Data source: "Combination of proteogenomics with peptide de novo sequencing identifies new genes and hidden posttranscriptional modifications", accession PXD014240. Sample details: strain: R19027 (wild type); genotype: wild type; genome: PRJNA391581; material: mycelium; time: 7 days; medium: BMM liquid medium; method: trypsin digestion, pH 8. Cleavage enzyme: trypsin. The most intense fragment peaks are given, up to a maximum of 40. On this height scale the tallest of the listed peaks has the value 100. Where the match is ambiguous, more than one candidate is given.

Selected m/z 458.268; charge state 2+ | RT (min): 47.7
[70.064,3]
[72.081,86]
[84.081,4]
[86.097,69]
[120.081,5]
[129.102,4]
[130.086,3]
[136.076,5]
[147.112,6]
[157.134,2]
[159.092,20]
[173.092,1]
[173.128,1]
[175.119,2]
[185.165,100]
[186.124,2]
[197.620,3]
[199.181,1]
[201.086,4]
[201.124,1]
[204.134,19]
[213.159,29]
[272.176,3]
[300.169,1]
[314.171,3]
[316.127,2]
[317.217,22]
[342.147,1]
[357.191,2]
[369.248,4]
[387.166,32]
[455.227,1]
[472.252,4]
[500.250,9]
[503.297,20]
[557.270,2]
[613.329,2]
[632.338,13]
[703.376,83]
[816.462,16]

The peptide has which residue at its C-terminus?
That is lysine (K).

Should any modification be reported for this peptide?
None.

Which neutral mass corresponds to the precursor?
Neutral mass: 914.521 Da; formula: (m/z − 1.00728) × 2.

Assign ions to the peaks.
147.112 -> y1; 204.134 -> y2; 317.217 -> y3; 503.297 -> y4; 632.338 -> y5; 703.376 -> y6; 816.462 -> y7; 213.159 -> b2; 129.102 -> y1-H2O; 130.086 -> y1-NH3; 186.124 -> y2-H2O; 185.165 -> a2; 173.092 -> internal AE-CO; 201.086 -> internal AE; 272.176 -> internal WL-CO; 300.169 -> internal WL; 314.171 -> internal LAE; 316.127 -> internal EW; 357.191 -> internal WLG; 387.166 -> internal AEW; 500.250 -> internal LAEW; 72.081 -> imm. V; 84.081 -> imm. K-NH3; 86.097 -> imm. L/I; 159.092 -> imm. W

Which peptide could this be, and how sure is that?
1. VLAEWLGK - very strong

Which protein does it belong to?
2,3-bisphosphoglycerate-independent phosphoglycerate mutase (SMACR_03693, A0A8S9A4J1), residues 315 to 322.

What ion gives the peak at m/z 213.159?
mz=213.159; ion=b2; description=the first 2 residues (VL), charge 1+

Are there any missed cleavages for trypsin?
It has none.